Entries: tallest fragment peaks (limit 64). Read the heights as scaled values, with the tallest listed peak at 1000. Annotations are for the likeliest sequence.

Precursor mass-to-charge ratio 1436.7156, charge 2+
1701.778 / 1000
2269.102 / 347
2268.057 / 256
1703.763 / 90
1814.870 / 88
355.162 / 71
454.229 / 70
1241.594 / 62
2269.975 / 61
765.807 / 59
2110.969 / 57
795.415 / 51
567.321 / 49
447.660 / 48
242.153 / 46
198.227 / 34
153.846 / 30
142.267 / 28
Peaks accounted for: y10 = 1241.594 | y14 = 1701.778 | y15 +I = 1814.870 | y19 = 2268.057 | b2 +QL = 242.153 | int(PQE) = 355.162 | int(PQEV) = 454.229
Match: QLISYPQEVIPTFDMAVNEIFFDR (0.60)

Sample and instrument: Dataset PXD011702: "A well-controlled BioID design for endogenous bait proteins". Sample source (organism): Homo sapiens. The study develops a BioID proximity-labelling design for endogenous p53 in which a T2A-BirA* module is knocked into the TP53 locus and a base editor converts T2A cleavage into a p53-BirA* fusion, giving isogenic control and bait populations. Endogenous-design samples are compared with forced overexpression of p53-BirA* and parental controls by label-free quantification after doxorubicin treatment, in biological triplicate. Sample conditions: strain: HCT116; material: cells; treatment: doxorubicin and biotin; dose: doxorubicin 1 µM; biotin 50 µM; time: 24 h; medium: McCoy's 5A with dialyzed FBS; extract: streptavidin enrichment of biotinylated proteins. Cleavage enzyme: trypsin. The instrument used was Q Exactive. These are deconvoluted peaks, so an ion of higher charge, the precursor included, can appear at its 1+ m/z.